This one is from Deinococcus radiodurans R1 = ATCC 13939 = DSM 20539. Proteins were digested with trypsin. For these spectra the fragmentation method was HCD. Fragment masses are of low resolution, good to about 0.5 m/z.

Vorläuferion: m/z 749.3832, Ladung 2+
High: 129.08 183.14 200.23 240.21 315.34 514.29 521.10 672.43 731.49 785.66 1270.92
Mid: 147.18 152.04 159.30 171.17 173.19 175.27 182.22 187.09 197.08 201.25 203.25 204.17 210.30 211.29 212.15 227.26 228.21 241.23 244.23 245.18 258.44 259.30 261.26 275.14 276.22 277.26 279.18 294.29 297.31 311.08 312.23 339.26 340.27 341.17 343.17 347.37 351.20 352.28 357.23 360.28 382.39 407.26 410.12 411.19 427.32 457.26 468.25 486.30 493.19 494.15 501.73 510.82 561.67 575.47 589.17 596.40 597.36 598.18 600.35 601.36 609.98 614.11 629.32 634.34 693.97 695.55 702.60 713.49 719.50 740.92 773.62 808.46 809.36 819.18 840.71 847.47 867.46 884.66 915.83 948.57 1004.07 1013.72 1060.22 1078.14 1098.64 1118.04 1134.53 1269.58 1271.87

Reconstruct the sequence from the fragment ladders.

Taking the precursor at m/z 749.3832 with its charge of 2+, we get a neutral mass of 1496.752 Da.

y ions in order from the C-terminus, measured from water plus a proton (19.018):
y1 147.18: +128.16 = K/Q
y2 294.29: +147.11 = F
y3 457.26: +162.97 = Y
y4 514.29: +57.03 = G
y5 601.36: +87.07 = S
y6 672.43: +71.07 = A
y7 785.66: +113.23 = L/I
y8 884.66: +99.00 = V
y9 1013.72: +129.06 = E
Subtracting the last y ion from MH+: 484.04 = a gap (residues unknown)

From the N-terminus, the b series, with one proton (1.007) as its origin:
b2 228.21: +227.20 = a gap that may be A + R, or K/Q + V, or L/I + N (this step gives no order)
b3 357.23: +129.02 = E
b? 713.49: +356.26 = a gap (residues unknown)

b 357.23 plus y 1013.72 differs from the neutral mass plus two protons by 127.82 = K/Q

Partial sequence: [gap 227.20]E(K/Q)EVLASGYF(K/Q). Read L as L or I.

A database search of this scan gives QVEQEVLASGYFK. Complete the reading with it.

QV accounts for the 227.20 gap (calc. 227.127).
Total: 1496.751 Da calculated, 1496.752 Da from the precursor.

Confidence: 0.99
Fragment assignments:
y1: 147.18
a2: 200.23
b2-H2O: 210.30
b2: 228.21
y2-H2O: 276.22
y2-NH3: 277.26
y2: 294.29
b3-H2O: 339.26
b3-NH3: 340.27
b3: 357.23
y3: 457.26
b4-NH3: 468.25
y4: 514.29
b5-H2O: 596.40
b5-NH3: 597.36
y5: 601.36
y6: 672.43
b6: 713.49
y7: 785.66
b7-H2O: 808.46
b7-H2O 13C: 809.36
y8: 884.66
y9: 1013.72